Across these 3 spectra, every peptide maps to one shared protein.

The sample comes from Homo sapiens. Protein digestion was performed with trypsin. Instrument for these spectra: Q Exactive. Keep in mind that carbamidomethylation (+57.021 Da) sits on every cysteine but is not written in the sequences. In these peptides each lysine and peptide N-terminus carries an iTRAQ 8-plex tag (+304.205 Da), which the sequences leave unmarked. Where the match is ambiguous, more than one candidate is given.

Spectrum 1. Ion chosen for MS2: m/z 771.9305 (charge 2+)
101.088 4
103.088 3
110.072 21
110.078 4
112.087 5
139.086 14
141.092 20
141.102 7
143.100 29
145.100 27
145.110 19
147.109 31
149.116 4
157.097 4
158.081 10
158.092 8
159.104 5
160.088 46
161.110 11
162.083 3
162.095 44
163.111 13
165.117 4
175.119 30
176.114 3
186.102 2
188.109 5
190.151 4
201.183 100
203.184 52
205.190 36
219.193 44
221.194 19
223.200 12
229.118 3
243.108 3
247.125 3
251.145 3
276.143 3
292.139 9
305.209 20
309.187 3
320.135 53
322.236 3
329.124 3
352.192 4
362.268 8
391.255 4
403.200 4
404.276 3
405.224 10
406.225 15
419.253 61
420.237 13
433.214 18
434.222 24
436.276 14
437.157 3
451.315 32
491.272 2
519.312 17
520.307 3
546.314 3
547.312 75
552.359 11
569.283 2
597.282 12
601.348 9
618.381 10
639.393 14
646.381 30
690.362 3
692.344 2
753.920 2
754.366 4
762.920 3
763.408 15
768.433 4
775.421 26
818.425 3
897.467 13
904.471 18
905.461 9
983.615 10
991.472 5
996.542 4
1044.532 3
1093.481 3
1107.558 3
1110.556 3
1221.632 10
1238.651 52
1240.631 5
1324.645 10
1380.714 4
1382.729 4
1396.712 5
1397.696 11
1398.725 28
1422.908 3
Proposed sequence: NQVEESTK
Confidence: 0.99
Fragment matches: 451.32 [y1+], 552.36 [y2+], 639.39 [y3+], 768.43 [y4+], 897.47 [y5+], 996.54 [y6+], 419.25 [b1+], 547.31 [b2+], 646.38 [b3+], 775.42 [b4+], 904.47 [b5+], 1107.56 [y7-NH3+], 391.26 [a1+], 519.31 [a2+], 618.38 [a3+], 762.92 [prec-H2O++], 763.41 [prec-NH3++], 305.21 [whole tag]

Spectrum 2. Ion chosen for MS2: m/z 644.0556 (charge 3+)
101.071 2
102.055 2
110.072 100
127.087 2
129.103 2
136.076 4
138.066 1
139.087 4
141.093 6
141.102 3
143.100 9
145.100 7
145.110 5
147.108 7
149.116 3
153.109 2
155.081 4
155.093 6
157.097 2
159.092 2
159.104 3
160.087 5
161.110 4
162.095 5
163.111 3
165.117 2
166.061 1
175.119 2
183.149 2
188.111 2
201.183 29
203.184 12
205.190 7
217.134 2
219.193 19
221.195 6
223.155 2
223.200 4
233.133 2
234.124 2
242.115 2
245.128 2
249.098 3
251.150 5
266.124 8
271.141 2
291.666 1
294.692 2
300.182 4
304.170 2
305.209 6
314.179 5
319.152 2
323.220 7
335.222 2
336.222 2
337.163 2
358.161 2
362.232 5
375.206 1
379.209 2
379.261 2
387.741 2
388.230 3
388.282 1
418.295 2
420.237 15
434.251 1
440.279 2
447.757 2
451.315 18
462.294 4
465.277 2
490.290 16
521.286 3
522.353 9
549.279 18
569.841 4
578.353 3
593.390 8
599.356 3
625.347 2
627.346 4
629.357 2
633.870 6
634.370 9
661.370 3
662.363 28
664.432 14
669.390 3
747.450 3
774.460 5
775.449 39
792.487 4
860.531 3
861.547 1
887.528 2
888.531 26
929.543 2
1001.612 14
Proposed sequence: DEILLLHQAAAK
Confidence: 0.99
Fragment matches: 451.32 [y1+], 522.35 [y2+], 593.39 [y3+], 664.43 [y4+], 792.49 [y5+], 929.54 [y6+], 465.28 [y6++], 578.35 [y8++], 420.24 [b1+], 549.28 [b2+], 662.36 [b3+], 775.45 [b4+], 888.53 [b5+], 1001.61 [b6+], 569.84 [b7++], 633.87 [b8++], 669.39 [b9++], 388.23 [y5-NH3++], 747.45 [y11-NH3++], 521.29 [a2+], 634.37 [a3+], 860.53 [a5+], 223.16 [int(LH-CO)], 251.15 [int(LH)], 266.12 [int(HQ)], 271.14 [int(QAA)], 337.16 [int(HQA)], 379.21 [int(LHQ)], 101.07 [imm(Q)], 102.06 [imm(E)], 110.07 [imm(H)], 305.21 [whole tag]

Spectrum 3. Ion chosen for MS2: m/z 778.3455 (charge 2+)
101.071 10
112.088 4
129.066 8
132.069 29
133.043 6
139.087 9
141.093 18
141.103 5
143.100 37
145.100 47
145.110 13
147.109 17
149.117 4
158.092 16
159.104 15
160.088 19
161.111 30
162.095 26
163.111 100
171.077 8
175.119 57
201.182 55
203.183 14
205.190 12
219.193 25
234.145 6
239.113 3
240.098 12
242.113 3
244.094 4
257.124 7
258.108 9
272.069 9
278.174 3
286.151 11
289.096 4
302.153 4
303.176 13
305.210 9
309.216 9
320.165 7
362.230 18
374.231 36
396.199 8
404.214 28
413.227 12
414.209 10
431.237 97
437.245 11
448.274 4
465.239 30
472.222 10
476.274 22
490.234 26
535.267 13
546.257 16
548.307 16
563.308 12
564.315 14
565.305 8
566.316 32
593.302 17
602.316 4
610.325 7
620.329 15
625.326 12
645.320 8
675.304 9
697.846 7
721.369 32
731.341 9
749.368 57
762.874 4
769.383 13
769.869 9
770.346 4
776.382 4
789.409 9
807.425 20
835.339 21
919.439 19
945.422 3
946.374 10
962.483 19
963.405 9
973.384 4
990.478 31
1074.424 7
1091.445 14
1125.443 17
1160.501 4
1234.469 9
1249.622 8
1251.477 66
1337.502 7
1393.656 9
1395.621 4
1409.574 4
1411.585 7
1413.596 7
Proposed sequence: CQQCEDQQR
Confidence: 0.99
Fragment matches: 175.12 [y1+], 303.18 [y2+], 431.24 [y3+], 546.26 [y4+], 675.30 [y5+], 835.34 [y6+], 963.41 [y7+], 1091.45 [y8+], 465.24 [b1+], 593.30 [b2+], 721.37 [b3+], 1125.44 [b6+], 158.09 [y1-NH3+], 286.15 [y2-NH3+], 413.23 [y3-H2O+], 414.21 [y3-NH3+], 946.37 [y7-NH3+], 1074.42 [y8-NH3+], 437.25 [a1+], 565.31 [a2+], 101.07 [imm(Q)], 112.09 [imm(R-NH3)], 133.04 [imm(C(cam))], 305.21 [whole tag]

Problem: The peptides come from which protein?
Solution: Sarcolemmal membrane-associated protein (SLMAP, Q14BN4).

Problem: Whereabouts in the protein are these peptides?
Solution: NQVEESTK (536-543), DEILLLHQAAAK (582-593), CQQCEDQQR (641-649).

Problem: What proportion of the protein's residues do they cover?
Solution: A total of 29 of 828 residues (4%).